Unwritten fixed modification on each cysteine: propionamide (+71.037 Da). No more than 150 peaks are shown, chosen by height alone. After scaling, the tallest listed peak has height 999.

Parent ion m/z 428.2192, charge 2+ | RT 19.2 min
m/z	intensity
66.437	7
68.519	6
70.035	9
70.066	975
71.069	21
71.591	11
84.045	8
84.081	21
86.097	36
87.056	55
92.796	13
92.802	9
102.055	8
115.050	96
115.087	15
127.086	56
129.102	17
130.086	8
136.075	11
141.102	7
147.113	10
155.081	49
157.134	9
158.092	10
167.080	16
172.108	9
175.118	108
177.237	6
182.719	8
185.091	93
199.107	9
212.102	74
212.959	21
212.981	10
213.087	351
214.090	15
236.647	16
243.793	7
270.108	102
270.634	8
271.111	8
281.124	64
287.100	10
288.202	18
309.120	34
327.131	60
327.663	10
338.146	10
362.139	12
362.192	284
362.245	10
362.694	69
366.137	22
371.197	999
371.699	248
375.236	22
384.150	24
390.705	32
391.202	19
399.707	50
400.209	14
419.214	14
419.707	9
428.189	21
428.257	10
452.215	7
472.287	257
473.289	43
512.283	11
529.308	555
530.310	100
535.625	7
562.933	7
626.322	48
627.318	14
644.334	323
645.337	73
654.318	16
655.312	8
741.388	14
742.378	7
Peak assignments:
175.118	y1
288.202	y2
375.236	y3
472.287	y4
236.647	y4 2+
529.308	y5
644.334	y6
741.388	y7
371.197	y7 2+
399.707	y8 2+
115.050	b2
212.102	b3
327.131	b4
384.150	b5
158.092	y1-NH3
512.283	y5-NH3
626.322	y6-H2O
362.192	y7-H2O 2+
390.705	y8-H2O 2+
309.120	b4-H2O
366.137	b5-H2O
87.056	a2
419.214	p-H2O 2+
419.707	p-NH3 2+
127.086	GP-CO internal
155.081	GP internal
167.080	PS-H2O internal
185.091	PS internal
213.087	PD internal
270.108	GPD internal
70.066	Imm-P
86.097	Imm-L/I
71.069	Imm-P 13C
214.090	PD internal 13C
271.111	GPD internal 13C
362.694	y7-H2O 2+ 13C
371.699	y7 2+ 13C
400.209	y8 2+ 13C
473.289	y4 13C
530.310	y5 13C
645.337	y6 13C
Match: GGPDGPSIR
P(correct): 0.99
Precursor mass error: -0.9 ppm
Cleavages seen: 8 of 8
Precursor neutral mass: 854.424 Da
Residues whose order the peaks leave open: none

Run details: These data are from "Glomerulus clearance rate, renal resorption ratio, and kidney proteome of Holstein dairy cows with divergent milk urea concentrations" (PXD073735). The sample originates from Bos taurus. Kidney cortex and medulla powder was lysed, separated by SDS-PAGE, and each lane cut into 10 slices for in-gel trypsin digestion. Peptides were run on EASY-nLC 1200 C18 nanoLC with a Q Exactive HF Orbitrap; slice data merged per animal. Conditions of this sample: strain: German Holstein; material: kidney cortex and medulla; medium: total mixed ration, 15% crude protein. The digesting enzyme was trypsin. The mass spectrometer used for acquisition was Q Exactive HF.